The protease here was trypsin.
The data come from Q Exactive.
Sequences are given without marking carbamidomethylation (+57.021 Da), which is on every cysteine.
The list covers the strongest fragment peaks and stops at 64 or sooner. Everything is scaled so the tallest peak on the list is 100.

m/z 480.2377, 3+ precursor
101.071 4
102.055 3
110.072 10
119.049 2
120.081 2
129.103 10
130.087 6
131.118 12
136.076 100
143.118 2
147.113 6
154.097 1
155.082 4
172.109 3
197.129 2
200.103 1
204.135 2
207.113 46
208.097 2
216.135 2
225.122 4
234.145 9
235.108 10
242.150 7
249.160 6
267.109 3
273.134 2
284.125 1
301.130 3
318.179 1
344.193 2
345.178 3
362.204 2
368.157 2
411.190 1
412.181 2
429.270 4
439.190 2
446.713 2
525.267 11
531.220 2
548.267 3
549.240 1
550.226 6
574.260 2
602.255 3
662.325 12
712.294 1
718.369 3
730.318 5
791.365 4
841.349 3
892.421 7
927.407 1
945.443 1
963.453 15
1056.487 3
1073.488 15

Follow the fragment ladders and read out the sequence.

The precursor at m/z 480.2377 with charge 3+ has a neutral mass of 1437.691 Da.

y ions, from the C-terminus, starting at water plus a proton (19.018):
y1 147.113: +128.095 = K
y2 234.145: +87.032 = S
y3 362.204: +128.059 = Q
y4 525.267: +163.063 = Y
y5 662.325: +137.058 = H
y6 791.365: +129.040 = E
y7 892.421: +101.056 = T
y8 963.453: +71.032 = A
From the last y ion up to MH+: 475.25 = an unresolved gap

From these steps alone: [gap 475.25]ATEHYQSK.

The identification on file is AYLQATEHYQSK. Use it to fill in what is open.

AYLQ accounts for the 475.25 gap (calc. 475.243).
Total: 1437.689 Da calculated, 1437.691 Da from the precursor.

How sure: 0.99
Annotation:
mz,ion
147.11,y1
234.15,y2
362.20,y3
525.27,y4
662.33,y5
791.37,y6
892.42,y7
446.71,y7 2+
963.45,y8
235.11,b2
129.10,y1-H2O
130.09,y1-NH3
216.14,y2-H2O
344.19,y3-H2O
345.18,y3-NH3
945.44,y8-H2O
207.11,a2
172.11,QA-CO internal
200.10,QA internal
242.15,LQ internal
267.11,EH internal
273.13,HY-CO internal
301.13,HY internal
368.16,TEH internal
531.22,TEHY internal
101.07,imm. Q
102.06,imm. E
110.07,imm. H
136.08,imm. Y